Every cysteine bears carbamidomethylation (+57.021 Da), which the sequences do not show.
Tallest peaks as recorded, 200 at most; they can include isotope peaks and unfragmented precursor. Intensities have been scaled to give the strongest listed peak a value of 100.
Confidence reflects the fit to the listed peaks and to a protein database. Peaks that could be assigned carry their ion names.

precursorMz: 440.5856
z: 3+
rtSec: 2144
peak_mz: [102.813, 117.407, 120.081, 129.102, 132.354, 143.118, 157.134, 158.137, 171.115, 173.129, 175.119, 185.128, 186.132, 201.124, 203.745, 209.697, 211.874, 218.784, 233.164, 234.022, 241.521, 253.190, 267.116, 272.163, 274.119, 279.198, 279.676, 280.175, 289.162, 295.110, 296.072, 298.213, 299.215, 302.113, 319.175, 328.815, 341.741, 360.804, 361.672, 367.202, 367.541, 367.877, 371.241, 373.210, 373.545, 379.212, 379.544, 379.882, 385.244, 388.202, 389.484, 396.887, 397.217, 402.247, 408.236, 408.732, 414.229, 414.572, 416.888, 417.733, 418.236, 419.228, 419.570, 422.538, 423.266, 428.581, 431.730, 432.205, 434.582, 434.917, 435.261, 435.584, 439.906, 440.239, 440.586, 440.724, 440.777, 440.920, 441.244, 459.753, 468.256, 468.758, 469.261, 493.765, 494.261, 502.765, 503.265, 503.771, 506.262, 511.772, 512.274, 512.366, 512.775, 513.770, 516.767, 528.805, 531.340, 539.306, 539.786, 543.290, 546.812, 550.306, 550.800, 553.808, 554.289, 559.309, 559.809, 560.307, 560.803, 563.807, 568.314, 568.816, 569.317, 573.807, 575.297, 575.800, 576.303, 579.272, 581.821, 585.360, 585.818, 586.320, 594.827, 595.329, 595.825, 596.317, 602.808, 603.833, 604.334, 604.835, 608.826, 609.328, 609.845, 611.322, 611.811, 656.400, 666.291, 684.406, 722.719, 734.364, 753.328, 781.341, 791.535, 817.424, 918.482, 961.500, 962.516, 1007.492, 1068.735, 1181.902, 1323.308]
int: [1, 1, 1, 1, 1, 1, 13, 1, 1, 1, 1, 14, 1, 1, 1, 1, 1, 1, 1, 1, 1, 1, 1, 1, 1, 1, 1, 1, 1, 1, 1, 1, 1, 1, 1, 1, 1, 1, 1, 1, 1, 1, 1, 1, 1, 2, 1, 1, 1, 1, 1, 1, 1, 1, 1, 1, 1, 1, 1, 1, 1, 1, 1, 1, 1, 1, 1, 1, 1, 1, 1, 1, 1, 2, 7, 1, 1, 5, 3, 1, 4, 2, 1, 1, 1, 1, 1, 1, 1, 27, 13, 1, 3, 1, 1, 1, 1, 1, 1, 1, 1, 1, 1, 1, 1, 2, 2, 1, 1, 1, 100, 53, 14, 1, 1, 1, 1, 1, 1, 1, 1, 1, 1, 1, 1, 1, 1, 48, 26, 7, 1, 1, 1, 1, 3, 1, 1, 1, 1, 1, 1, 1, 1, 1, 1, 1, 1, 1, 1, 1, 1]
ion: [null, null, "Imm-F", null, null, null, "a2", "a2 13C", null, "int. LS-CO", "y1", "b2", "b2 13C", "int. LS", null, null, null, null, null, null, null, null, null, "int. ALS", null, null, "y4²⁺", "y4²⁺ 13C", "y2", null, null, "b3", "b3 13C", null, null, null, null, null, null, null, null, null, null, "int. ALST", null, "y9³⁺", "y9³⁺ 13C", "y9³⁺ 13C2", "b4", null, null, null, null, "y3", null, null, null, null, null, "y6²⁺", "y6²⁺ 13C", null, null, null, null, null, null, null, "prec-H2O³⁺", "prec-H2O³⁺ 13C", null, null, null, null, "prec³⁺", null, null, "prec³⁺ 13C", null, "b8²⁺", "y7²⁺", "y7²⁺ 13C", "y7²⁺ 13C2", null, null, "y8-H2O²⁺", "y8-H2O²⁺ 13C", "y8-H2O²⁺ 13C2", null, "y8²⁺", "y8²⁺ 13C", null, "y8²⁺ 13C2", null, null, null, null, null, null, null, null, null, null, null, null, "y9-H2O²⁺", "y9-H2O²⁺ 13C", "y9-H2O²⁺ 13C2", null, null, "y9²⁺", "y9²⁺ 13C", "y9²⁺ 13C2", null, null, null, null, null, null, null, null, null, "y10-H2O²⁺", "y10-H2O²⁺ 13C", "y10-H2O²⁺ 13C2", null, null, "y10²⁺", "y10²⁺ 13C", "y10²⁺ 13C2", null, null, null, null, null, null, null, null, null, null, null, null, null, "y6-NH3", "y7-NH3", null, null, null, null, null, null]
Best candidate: LALSTFERINR
Reliability: fairly high
Also possible: nothing close
PTMs: none; Mass error: -0.6 ppm; Stretches of unproven order: F6-E7

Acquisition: Sample details: run type: standard. Fragmentation by HCD. No biological sample was used; the peptides were synthesised.